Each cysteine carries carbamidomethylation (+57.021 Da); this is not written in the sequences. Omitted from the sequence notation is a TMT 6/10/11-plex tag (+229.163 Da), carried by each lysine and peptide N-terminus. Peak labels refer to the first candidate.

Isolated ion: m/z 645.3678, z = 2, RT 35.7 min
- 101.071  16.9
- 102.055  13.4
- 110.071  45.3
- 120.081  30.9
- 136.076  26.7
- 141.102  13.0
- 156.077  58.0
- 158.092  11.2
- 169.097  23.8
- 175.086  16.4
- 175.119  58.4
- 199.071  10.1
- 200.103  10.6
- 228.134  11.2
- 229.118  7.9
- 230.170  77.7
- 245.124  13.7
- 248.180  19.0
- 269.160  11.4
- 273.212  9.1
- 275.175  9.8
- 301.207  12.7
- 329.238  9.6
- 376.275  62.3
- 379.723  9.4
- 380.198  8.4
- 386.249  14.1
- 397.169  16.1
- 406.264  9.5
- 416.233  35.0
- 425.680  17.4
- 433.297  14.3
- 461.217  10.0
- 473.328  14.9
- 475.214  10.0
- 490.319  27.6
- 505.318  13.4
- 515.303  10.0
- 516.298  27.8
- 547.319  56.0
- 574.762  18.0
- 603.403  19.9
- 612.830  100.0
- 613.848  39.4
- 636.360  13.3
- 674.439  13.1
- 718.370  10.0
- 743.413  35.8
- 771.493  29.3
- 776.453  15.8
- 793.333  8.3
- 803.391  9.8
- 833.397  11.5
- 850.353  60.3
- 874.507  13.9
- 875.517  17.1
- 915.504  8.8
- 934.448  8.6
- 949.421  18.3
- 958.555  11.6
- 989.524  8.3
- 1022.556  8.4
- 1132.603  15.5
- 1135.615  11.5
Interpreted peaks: 175.119 -> y1 +R, 547.319 -> y5, 874.507 -> y8 +VLD, 989.524 -> y9 +D, 301.207 -> b1 +A, 416.233 -> b2 +D, 515.303 -> b3 +V, 743.413 -> b5 +LD, 915.504 -> b7 +TA, 158.092 -> y1-NH3, 245.124 -> y2-NH3, 273.212 -> a1, 636.360 -> prec-H2O++, 230.170 -> intact tag
Best candidate: ADVLDTALSR (confident)
PTMs: only the fixed ones; Calculated monoisotopic mass: 1288.7190 Da; Mass error: +1.6 ppm; Backbone bonds with an ion: 6 of 9; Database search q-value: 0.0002

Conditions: The sample originates from Oceanidesulfovibrio marinus. Sample conditions: run type: fraction series; strain: CS1; material: cells. Protein cleavage by trypsin. The measurements used Q Exactive Plus as the mass spectrometer and HCD for fragmentation.